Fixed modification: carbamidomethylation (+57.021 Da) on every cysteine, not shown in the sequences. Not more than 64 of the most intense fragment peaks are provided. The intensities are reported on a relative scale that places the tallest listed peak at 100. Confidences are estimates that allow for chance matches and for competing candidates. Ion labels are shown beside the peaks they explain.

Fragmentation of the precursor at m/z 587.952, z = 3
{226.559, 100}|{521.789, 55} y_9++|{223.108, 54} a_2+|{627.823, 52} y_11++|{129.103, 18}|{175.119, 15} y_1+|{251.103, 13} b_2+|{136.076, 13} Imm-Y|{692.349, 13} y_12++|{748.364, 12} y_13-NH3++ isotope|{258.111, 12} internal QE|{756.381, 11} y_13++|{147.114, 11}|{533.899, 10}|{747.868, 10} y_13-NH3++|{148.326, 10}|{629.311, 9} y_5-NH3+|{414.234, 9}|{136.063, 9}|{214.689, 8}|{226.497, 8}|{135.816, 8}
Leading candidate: SYQEPDSPLVERGER
Certainty: 0.90
Calculated mass: 1760.8329 Da
Share of listed intensity explained: 59%
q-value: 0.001
Protein: Uncharacterized protein (FOMPIDRAFT_1036173, S8E9S0)
Protein positions: 315-329
Order not fixed by the main ion series: S1-Y2, P5-D6, S7-E14

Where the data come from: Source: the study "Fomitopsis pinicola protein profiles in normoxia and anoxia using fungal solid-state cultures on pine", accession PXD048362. Origin (species): Fomitopsis pinicola. Protease for the digest: trypsin. The instrument in this experiment was Orbitrap Exploris 480.